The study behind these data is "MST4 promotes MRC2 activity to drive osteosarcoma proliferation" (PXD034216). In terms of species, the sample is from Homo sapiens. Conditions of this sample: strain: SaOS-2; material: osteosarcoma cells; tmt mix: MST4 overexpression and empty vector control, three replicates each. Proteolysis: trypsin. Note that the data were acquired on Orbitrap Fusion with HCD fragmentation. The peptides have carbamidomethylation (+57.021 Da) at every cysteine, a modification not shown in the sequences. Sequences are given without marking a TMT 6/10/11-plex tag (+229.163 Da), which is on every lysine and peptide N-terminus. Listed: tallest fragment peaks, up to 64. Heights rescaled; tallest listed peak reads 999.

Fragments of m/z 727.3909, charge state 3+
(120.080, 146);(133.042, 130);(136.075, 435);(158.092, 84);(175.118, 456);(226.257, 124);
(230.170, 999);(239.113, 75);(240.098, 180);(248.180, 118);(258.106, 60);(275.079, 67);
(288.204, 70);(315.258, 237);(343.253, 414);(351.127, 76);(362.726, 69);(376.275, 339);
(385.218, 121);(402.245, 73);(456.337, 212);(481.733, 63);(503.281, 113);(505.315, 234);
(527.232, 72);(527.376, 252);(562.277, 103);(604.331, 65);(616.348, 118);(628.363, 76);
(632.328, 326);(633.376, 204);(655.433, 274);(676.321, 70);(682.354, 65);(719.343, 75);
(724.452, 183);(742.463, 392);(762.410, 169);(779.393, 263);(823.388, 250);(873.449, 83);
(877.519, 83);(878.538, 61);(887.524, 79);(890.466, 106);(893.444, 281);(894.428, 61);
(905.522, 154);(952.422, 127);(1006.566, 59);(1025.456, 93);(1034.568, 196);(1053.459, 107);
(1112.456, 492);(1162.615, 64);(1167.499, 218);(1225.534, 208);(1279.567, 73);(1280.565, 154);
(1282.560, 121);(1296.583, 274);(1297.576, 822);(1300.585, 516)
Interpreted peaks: 136.08 -> imm Y, 230.17 -> intact tag, 315.26 -> a1, 343.25 -> b1, 376.28 -> y1, 456.34 -> b2, 505.32 -> y2, 527.38 -> b3, 616.35 -> y3-NH3, 633.38 -> y3, 655.43 -> b4, 724.45 -> b5-H2O, 742.46 -> b5, 762.41 -> y4, 873.45 -> y5-NH3, 887.52 -> b6-H2O, 890.47 -> y5, 905.52 -> b6, 1034.57 -> b7, 1162.62 -> b8
Proposed peptide: LLAQSYEQQQEQEK (prob. 99%)
Modified residues: only the fixed ones
Calculated mass: 2179.1527 Da
Precursor error: -0.8 ppm
Backbone bonds with an ion: 13 of 13
Observed mass: 2179.151 Da
Residues whose order the peaks leave open: none